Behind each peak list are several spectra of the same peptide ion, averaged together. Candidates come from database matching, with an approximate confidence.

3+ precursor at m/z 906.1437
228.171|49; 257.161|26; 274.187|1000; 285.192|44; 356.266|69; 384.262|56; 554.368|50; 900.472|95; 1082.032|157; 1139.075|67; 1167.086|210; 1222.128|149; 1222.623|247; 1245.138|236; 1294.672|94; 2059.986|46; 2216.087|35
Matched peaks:
274.187,y_2
1082.032,y_18^2+
1167.086,y_20^2+
1245.138,y_22^2+
1294.672,y_23^2+
228.171,b_2
285.192,b_3
384.262,b_4
554.368,b_6
1222.128,b_22^2+
257.161,y_2-NH3
356.266,a_4
900.472,precursor-NH3^3+
1222.623,b_22^2+ 13C
Rank 1: KVGVGLGTNYEEWLRQNVQGVDVR, probability 90%
Molecular formula: C119H190N36O37
Calculated mass: 2715.4093 Da
Bonds covered: 6 of 23
Protein match: L-cystine-binding protein TcyJ (tcyJ, P0AEM9)
Taxon: Escherichia coli
Order taken from the database: G5-L6, G7-D22, V23-R24

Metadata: The sample is from Escherichia coli. Peptide fragmentation: HCD.